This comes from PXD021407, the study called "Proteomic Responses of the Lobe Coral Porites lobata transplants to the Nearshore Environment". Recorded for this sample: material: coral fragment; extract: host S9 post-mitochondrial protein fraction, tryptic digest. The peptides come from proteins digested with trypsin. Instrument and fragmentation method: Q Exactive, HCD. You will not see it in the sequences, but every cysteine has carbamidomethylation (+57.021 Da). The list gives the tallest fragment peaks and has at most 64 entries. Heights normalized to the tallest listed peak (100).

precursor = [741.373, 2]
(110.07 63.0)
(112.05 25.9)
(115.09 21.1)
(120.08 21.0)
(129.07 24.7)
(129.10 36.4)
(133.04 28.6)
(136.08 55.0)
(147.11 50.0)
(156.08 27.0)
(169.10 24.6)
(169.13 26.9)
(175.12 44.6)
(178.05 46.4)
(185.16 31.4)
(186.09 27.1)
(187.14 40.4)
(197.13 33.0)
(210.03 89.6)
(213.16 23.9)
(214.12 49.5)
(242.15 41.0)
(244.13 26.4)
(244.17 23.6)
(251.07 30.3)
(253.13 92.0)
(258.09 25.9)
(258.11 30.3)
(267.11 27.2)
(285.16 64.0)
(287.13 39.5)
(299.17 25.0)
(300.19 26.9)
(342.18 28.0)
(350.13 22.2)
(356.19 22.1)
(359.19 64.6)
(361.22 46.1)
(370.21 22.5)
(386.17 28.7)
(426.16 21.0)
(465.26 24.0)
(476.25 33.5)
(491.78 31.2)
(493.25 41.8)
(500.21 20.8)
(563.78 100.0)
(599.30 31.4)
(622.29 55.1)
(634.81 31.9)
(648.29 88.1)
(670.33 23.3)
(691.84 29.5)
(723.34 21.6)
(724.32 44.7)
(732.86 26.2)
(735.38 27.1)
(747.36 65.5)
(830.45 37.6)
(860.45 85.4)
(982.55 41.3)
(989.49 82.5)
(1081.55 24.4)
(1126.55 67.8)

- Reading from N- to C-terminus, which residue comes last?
  R, arginine.

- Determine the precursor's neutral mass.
  1480.731 Da, found by subtracting 1.00728 from the m/z and multiplying the difference by 2.

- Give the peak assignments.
  y_1 +R	175.12
y_3 +VS	361.22
y_4 +D	476.25
y_6 +GD	648.29
y_7 +V	747.36
y_8 +L	860.45
y_9 +E	989.49
y_10 +H	1126.55
y_10^2	563.78
y_11^2 +A	599.30
y_12^2 +A	634.81
y_13^2 +N	691.84
b_2 +VN	214.12
b_3 +A	285.16
b_4 +A	356.19
b_5 +H	493.25
b_6 +E	622.29
b_7 +L	735.38
a_5	465.26
p-NH3^2	732.86
int. LV-CO	185.16
int. NA	186.09
int. LV	213.16
int. HE	267.11
imm. H	110.07

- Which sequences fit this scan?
  VNAAHELVGDDVSR
Match probability: 0.99

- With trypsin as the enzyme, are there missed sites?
  None.

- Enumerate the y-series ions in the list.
  y1, y3, y4, y6, y7, y8, y9, y10, y11, y12 and y13.

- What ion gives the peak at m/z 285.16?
  m/z 285.16 corresponds to b_3, i.e. the first 3 residues (VNA), charge 1+.